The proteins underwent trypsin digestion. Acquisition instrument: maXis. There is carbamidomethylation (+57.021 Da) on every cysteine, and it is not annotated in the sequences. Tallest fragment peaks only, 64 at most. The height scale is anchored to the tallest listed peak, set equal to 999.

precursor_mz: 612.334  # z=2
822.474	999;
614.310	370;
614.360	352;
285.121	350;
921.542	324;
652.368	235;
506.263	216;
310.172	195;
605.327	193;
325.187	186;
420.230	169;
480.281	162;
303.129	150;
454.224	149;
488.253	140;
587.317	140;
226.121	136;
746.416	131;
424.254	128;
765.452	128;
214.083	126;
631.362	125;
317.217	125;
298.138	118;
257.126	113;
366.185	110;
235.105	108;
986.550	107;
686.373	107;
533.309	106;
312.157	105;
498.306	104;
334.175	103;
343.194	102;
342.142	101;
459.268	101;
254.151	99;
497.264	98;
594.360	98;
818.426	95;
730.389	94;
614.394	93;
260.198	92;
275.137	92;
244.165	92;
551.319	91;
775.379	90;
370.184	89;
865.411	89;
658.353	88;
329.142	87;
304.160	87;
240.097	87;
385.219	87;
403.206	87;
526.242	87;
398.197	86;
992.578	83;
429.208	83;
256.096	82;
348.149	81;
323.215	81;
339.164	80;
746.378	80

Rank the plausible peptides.
GSSAVGLTAYVAK (0.99)

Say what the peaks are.
y8 = 822.474, b4-H2O = 285.121, y9 = 921.542, y6 = 652.368, y4 = 480.281, b4 = 303.129, y7 = 765.452, b3-H2O = 214.083, y3 = 317.217, AYV internal = 334.175, a4 = 275.137, y5 = 551.319, y10 = 992.578